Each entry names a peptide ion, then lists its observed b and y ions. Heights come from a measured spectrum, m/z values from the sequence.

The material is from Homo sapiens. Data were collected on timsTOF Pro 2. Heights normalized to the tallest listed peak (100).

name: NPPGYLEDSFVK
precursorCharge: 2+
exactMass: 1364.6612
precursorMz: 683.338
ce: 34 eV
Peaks
    393.25/35 "y(3)"
    480.28/38 "y(4)"
    529.24/9 "b(5)"
    595.31/30 "y(5)"
    642.32/31 "b(6)"
    724.35/65 "y(6)"
    837.44/41 "y(7)"
    1000.50/32 "y(8)"
    1057.52/18 "y(9)"
    1154.57/100 "y(10)"
    1251.63/7 "y(11)"

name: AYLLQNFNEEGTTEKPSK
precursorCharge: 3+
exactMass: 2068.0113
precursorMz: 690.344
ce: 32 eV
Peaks
    234.14/52 "y(2)"
    235.11/29 "b(2)"
    331.20/41 "y(3)"
    348.19/84 "b(3)"
    424.23/68 "y(8) 2+"
    461.28/39 "b(4)"
    588.34/34 "y(5)"
    589.33/31 "b(5)"
    610.29/30 "y(11) 2+"
    683.83/76 "y(12) 2+"
    689.38/29 "y(6)"
    703.38/16 "b(6)"
    740.85/100 "y(13) 2+"
    790.43/16 "y(7)"
    804.88/94 "y(14) 2+"
    847.45/55 "y(8)"
    850.45/28 "b(7)"
    861.42/75 "y(15) 2+"
    917.96/86 "y(16) 2+"
    918.44/55 "b(16) 2+"
    964.49/42 "b(8)"
    976.49/56 "y(9)"
    999.49/37 "y(17) 2+"
    1093.53/7 "b(9)"
    1105.54/37 "y(10)"
    1219.58/31 "y(11)"
    1279.60/29 "b(11)"
    1481.69/20 "b(13)"

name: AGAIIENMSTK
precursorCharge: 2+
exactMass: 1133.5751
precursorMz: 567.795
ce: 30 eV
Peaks
    200.10/3 "b(3)"
    248.16/4 "y(2)"
    313.19/19 "b(4)"
    335.19/7 "y(3)"
    426.27/4 "b(5)"
    466.23/3 "y(4)"
    555.31/2 "b(6)"
    580.28/13 "y(5)"
    669.36/1 "b(7)"
    709.32/58 "y(6)"
    800.40/3 "b(8)"
    822.40/100 "y(7)"
    887.43/2 "b(9)"
    935.49/15 "y(8)"
    1006.52/5 "y(9)"
    1063.55/2 "y(10)"

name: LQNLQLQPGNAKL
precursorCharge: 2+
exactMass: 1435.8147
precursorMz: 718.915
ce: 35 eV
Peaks
    242.15/29 "b(2)"
    260.20/26 "y(2)"
    331.23/15 "y(3)"
    356.19/41 "b(3)"
    445.28/11 "y(4)"
    469.28/56 "b(4)"
    502.30/25 "y(5)"
    597.34/31 "b(5)"
    599.35/100 "y(6)"
    710.42/17 "b(6)"
    727.41/45 "y(7)"
    838.48/69 "b(7)"
    840.49/44 "y(8)"
    935.53/13 "b(8)"
    968.55/21 "y(9)"
    992.55/19 "b(9)"
    1081.64/12 "y(10)"
    1106.60/16 "b(10)"
    1177.63/12 "b(11)"
    1195.68/33 "y(11)"

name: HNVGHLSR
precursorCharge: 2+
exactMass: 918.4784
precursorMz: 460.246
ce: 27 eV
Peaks
    252.11/36 "b(2)"
    262.15/47 "y(2)"
    351.18/52 "b(3)"
    375.24/58 "y(3)"
    512.29/16 "y(4)"
    545.26/49 "b(5)"
    569.32/87 "y(5)"
    668.38/58 "y(6)"
    782.43/100 "y(7)"

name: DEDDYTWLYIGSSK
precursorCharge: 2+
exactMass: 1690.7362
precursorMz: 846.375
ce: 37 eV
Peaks
    245.08/51 "b(2)"
    321.18/74 "y(3)"
    360.10/48 "b(3)"
    378.20/29 "y(4)"
    475.13/100 "b(4)"
    491.28/31 "y(5)"
    638.19/47 "b(5)"
    654.35/78 "y(6)"
    739.24/42 "b(6)"
    767.43/63 "y(7)"
    925.32/8 "b(7)"
    953.51/53 "y(8)"
    1038.41/39 "b(8)"
    1054.56/27 "y(9)"
    1201.47/8 "b(9)"
    1314.55/35 "b(10)"
    1332.65/27 "y(11)"
    1458.61/7 "b(12)"